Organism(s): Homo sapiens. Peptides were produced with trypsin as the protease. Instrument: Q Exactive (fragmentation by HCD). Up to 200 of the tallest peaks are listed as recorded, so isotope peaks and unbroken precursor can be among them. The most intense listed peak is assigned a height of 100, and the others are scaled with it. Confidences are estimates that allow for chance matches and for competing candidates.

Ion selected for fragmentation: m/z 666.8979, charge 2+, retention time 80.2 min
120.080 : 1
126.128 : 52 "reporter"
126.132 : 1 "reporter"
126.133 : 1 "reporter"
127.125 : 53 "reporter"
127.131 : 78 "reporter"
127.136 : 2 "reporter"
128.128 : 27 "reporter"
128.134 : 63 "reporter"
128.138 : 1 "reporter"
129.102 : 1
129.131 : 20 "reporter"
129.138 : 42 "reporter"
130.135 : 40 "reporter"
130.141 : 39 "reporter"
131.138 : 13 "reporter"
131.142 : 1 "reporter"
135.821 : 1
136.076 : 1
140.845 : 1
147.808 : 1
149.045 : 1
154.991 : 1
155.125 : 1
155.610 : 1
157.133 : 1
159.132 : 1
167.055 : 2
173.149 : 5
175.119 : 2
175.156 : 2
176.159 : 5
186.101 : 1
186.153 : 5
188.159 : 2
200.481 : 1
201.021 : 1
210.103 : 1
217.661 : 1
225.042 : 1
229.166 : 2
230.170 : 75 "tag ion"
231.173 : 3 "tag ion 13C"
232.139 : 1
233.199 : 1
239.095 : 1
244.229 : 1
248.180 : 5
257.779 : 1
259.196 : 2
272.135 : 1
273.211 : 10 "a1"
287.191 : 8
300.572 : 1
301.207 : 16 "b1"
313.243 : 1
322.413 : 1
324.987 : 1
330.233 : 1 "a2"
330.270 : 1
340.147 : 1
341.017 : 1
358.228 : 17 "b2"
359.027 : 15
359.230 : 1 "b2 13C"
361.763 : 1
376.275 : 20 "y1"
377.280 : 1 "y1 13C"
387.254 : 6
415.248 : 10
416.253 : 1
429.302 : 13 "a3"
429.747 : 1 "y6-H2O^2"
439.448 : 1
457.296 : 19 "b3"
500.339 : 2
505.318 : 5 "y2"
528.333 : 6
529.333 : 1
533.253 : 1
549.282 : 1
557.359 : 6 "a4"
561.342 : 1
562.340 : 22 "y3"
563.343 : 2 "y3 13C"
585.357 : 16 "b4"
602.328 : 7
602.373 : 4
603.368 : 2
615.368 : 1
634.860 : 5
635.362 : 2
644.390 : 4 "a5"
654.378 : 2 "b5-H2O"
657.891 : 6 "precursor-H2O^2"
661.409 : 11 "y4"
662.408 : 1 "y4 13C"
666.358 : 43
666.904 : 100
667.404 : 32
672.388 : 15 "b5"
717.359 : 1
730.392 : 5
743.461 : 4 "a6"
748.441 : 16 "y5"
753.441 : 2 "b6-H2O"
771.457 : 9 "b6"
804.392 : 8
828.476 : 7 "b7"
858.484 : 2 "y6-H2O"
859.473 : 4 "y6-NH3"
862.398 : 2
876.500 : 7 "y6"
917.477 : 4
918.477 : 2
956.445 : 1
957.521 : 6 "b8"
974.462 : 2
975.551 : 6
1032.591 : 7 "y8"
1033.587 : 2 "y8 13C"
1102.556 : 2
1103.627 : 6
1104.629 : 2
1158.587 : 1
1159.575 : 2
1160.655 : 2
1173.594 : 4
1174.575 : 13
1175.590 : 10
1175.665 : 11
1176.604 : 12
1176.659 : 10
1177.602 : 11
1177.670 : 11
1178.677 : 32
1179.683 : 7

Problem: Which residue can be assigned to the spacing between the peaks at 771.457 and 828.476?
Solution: A gap of 57.019 fits glycine (G), residue mass 57.021.

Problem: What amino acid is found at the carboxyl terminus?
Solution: Lysine (K)

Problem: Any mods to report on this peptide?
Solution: Yes, it is modified: a TMT 6/10/11-plex tag on the N-terminus and a TMT 6/10/11-plex tag on K9.

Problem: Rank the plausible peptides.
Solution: (tmt)-AGVQSVGEK(tmt) (0.99)

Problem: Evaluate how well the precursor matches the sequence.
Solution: Calculated m/z: 666.8980; error: -0.2 ppm.

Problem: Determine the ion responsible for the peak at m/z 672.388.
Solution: Ion: b5. m/z: 672.388. Corresponds to the first 5 residues (AGVQS), charge 1+.

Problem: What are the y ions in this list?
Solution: y1, y2, y3, y4, y5, y6 and y8.